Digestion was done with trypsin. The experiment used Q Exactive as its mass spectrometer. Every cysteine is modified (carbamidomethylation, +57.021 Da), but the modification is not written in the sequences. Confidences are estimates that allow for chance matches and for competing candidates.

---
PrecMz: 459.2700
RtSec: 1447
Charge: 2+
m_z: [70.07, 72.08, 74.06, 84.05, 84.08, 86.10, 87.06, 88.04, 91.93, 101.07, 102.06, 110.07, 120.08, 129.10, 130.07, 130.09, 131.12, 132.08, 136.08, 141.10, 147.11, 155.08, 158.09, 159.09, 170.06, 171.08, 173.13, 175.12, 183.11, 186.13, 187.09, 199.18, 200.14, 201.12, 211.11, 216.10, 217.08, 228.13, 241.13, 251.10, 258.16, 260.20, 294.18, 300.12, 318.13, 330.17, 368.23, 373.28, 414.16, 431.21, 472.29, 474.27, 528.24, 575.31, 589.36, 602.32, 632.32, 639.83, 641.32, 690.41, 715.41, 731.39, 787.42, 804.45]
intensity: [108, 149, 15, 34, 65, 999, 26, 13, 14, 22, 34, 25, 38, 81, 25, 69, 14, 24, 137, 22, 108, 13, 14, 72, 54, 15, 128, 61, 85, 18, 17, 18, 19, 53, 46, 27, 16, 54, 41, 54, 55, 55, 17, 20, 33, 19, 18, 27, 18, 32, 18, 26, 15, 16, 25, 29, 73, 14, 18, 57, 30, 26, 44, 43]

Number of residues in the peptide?
Length: 8 residues.

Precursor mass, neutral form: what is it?
916.525 Da, found by subtracting 1.00728 from the m/z and multiplying the difference by 2.

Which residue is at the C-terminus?
Lysine, K.

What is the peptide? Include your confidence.
LNTSELIK
Estimated probability: 99%

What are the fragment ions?
immonium T (74.06); immonium E-18 (84.05); immonium K-17 (84.08); immonium L/I (86.10); immonium N (87.06); immonium E (102.06); y1-18 (129.10); y1-17 (130.09); y1 (147.11); a2 (200.14); b2-17 (211.11); internal NT (216.10); internal SE (217.08); b2 (228.13); y2 (260.20); internal TSE-18 (300.12); internal TSE (318.13); internal SEL (330.17); y3 (373.28); internal TSEL (431.21); b5-17 (528.24); y5 (589.36); y6 (690.41); y7-17 (787.42); y7 (804.45)